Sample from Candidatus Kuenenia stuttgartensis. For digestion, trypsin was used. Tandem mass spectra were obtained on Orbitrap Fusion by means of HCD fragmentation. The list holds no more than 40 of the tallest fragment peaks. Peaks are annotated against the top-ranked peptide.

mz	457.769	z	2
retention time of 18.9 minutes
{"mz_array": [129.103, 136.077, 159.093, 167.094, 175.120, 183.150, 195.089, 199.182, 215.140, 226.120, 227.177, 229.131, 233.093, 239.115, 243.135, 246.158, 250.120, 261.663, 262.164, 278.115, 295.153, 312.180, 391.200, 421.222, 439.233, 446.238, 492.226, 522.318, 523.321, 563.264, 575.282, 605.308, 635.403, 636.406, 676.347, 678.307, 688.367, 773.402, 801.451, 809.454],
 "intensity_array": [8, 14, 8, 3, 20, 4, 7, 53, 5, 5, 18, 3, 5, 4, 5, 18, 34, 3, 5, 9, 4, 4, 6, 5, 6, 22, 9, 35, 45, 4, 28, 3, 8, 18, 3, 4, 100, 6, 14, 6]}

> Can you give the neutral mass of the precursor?
Taking the proton mass 1.00728 off the m/z and then multiplying by 2 gives 913.523 Da.

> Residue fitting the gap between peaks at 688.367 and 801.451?
Gap of 113.084 observed, consistent with residue mass 113.084 for leucine or isoleucine (L/I).

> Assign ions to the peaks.
688.367 is y6 | 199.182 is a2 | 575.282 is y5 | 446.238 is y4 | 175.120 is y1 | 246.158 is y2 | 227.177 is b2 | 801.451 is y7 | 243.135 is internal LE | 215.140 is internal LE-CO | 229.131 is y2-NH3

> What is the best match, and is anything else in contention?
IILEAEAR
Assignment confidence: 99%
Other candidates: -